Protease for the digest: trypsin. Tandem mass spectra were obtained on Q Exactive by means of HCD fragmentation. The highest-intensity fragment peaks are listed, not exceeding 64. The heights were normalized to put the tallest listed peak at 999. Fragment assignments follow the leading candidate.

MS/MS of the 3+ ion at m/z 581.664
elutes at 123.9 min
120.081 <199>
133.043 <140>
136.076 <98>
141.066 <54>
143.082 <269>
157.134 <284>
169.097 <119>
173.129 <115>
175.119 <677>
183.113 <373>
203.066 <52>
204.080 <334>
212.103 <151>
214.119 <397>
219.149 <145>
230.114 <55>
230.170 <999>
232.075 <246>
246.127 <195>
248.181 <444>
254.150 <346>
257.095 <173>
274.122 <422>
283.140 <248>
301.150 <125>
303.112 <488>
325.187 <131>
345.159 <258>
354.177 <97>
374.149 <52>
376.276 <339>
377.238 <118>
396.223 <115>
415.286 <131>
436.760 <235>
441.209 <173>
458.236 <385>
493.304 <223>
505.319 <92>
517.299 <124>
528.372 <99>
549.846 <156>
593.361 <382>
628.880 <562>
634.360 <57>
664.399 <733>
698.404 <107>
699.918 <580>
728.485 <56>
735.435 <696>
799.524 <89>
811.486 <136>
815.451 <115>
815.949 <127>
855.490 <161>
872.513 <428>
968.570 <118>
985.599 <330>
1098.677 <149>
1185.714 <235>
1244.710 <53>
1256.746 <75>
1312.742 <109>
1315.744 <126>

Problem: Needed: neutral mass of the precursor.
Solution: A neutral mass of 1741.970 Da follows from (m/z − 1.00728) × 3.

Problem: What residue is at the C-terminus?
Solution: Arginine, written R.

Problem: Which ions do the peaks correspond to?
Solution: 230.17 intact tag | 664.40 y11++ | 735.44 y13++ | 175.12 y1 | 699.92 y12++ | 628.88 y10++ | 303.11 int(C[Carbamidomethyl]AA) | 872.51 y6 | 274.12 b2 | 214.12 int(AAA) | 458.24 y4 | 593.36 y9++ | 204.08 int(C[Carbamidomethyl]A-CO) | 985.60 y7 | 143.08 int(AA) | 345.16 b3 | 232.08 int(C[Carbamidomethyl]A) | 436.76 y6++ | 1185.71 y9 | 493.30 y7++ | 246.13 a2 | 441.21 y4-NH3 | 855.49 y6-NH3 | 549.85 y8++ | 212.10 int(AAS-H2O) | 1098.68 y8 | 133.04 imm(C(cam)) | 415.29 int(GK[TMT6plex]) | 815.95 y14++ isotope | 301.15 int(AAAS) | 169.10 int(PA) | 968.57 y7-NH3 | 815.45 y14++ | 528.37 int(LGK[TMT6plex]) | 1256.75 y10 | 230.11 int(AAS) | 374.15 int(C[Carbamidomethyl]AAA)

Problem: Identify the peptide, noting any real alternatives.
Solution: LC[Carbamidomethyl]AAAASILGK[TMT6plex]PADR (confidence 99%)

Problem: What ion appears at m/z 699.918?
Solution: m/z 699.918 represents y12++, namely the last 12 residues (AAASILGKPADR), charge 2+.

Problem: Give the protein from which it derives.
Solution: D-dopachrome decarboxylase (DDT, P30046), residues 23 to 37 (not unique: other genes encoding it, 1).